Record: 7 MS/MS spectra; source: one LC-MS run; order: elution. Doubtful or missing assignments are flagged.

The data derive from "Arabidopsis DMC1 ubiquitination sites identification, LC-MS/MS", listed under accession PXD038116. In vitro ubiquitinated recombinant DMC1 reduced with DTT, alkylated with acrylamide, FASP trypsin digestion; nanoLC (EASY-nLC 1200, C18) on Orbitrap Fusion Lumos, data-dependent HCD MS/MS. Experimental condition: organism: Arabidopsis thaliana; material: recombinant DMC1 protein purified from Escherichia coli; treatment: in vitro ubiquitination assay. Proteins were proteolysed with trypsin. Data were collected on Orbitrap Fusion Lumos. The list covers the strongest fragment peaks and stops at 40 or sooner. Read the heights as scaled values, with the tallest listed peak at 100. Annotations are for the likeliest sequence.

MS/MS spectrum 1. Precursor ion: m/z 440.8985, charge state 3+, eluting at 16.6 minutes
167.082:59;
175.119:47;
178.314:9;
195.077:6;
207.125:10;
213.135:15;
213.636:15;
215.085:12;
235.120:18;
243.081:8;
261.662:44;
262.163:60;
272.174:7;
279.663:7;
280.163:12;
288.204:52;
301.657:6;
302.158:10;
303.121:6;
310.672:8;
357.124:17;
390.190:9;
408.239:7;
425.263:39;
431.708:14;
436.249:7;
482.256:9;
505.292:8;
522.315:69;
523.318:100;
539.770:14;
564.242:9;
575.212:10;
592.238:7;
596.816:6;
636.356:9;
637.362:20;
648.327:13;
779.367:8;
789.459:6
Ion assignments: 789.459 is y7, 482.256 is y8++, 539.770 is y9++
Possible peptides: {"GALDC[+71.0371]SGVKDRK selected as M+1": "75%"}
Measured neutral mass: 1319.674 Da (M+1 peak)

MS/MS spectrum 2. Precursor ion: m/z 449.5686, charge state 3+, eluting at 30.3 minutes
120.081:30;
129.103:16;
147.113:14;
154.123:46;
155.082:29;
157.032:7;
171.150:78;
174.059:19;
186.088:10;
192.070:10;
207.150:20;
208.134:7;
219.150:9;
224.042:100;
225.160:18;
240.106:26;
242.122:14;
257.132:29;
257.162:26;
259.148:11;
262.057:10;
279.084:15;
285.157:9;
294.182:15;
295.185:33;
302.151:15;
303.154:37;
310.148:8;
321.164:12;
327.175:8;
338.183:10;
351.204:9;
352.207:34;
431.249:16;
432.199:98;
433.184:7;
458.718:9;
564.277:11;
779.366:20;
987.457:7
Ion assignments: 338.183 is y2, 564.277 is y4, 779.366 is y6, 458.718 is y7++, 987.457 is y8, 219.150 is a2, 120.081 is F immonium
Possible peptides: {"VFLAHSQPEYR": "85%"}
Modifications: none; Calculated mass: 1345.6779 Da; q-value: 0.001; Measured neutral mass: 1345.684 Da

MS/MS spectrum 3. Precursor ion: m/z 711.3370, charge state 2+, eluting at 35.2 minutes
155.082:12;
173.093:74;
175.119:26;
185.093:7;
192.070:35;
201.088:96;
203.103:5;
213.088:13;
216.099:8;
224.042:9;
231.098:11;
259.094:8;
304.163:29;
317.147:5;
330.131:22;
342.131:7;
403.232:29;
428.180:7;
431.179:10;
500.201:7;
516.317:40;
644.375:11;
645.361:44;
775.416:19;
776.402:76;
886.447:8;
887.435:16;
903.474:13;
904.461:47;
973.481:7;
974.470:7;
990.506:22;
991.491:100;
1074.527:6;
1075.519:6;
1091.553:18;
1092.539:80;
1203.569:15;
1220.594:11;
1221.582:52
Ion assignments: 175.119 is y1, 304.163 is y2, 403.232 is y3, 516.317 is y4, 645.361 is y5, 776.402 is y6, 904.461 is y7, 991.491 is y8, 1092.539 is y9, 1221.582 is y10, 201.088 is b2, 330.131 is b3, 431.179 is b4, 886.447 is y7-H2O, 887.435 is y7-NH3, 973.481 is y8-H2O, 974.470 is y8-NH3, 1074.527 is y9-H2O, 1075.519 is y9-NH3, 1203.569 is y10-H2O, 500.201 is b5-H2O, 173.093 is a2, 203.103 is int ET-CO, 213.088 is int ET-H2O, 216.099 is int SQ, 231.098 is int ET, 259.094 is int EE, 317.147 is int TSQ
Possible peptides: {"AEETSQMQ[+0.9840]LVER": "95%"}
Modifications: deamidation on Q8; Calculated mass: 1420.6504 Da; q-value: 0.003; Measured neutral mass: 1420.659 Da

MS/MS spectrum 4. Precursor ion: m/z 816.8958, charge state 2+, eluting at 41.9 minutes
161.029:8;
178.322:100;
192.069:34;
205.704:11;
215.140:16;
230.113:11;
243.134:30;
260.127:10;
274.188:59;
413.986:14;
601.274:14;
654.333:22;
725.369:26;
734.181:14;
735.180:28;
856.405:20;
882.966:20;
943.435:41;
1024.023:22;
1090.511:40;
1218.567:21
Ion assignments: 274.188 is y2, 654.333 is y5, 725.369 is y6, 856.405 is y7, 943.435 is y8, 1090.511 is y9, 1218.567 is y10, 243.134 is b2, 601.274 is y10-NH3++, 215.140 is a2, 230.113 is int TQ
Possible peptides: {"IEATQFSMAHQDVR": "99%"}
Modifications: none; Calculated mass: 1631.7726 Da; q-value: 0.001; Measured neutral mass: 1631.777 Da

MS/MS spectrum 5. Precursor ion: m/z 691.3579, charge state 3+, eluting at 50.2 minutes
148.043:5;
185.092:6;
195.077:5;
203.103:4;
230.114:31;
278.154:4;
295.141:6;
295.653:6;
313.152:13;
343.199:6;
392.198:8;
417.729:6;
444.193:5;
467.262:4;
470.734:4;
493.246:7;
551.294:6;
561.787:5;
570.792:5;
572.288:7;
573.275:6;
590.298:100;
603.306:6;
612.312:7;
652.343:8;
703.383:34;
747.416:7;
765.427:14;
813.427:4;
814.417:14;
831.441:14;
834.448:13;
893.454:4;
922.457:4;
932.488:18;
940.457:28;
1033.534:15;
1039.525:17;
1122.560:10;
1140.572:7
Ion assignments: no assignments
Possible peptides: unidentified
Measured neutral mass: 2071.052 Da

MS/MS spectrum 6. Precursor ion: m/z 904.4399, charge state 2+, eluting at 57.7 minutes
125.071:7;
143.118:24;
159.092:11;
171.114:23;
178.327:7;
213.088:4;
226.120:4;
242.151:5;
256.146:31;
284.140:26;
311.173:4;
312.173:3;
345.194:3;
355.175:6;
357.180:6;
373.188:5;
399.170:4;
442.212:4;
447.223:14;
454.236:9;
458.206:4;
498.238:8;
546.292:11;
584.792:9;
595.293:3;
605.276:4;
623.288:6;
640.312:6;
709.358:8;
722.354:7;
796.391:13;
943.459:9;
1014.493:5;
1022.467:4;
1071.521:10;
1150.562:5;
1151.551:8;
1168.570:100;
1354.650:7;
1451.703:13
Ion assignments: 447.223 is y4, 546.292 is y5, 709.358 is y6, 796.391 is y7, 943.459 is y8, 1014.493 is y9, 1071.521 is y10, 1168.570 is y11, 584.792 is y11++, 1354.650 is y12, 1451.703 is y13, 171.114 is b2, 242.151 is b3, 357.180 is b4, 454.236 is b5, 640.312 is b6, 1150.562 is y11-H2O, 1151.551 is y11-NH3, 143.118 is a2, 213.088 is int DP, 226.120 is int PGA, 256.146 is int PW-CO, 284.140 is int PW, 373.188 is int PGAF, 399.170 is int DPW, 623.288 is int PGAFSY, 159.092 is W immonium
Possible peptides: {"AVADPWPGAFSYVGN[+0.9840]QK": "50%", "AVADPWPGAFSYVGNQ[+0.9840]K": "45%"}
The fragments leave the site open.
Measured neutral mass: 1806.865 Da

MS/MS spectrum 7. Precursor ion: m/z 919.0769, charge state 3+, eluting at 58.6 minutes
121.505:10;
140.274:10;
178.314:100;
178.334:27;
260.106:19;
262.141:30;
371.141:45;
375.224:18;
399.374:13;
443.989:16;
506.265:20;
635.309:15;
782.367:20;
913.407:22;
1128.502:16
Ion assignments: 262.141 is y2, 375.224 is y3, 506.265 is y4, 635.309 is y5, 782.367 is y6, 260.106 is b2, 371.141 is b3-NH3, 913.407 is precursor-NH3+++
Possible peptides: {"QMQLVEREENDEDEDLFEMIDK": "90%"}
Modifications: none; Calculated mass: 2754.2000 Da; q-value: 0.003; Measured neutral mass: 2754.209 Da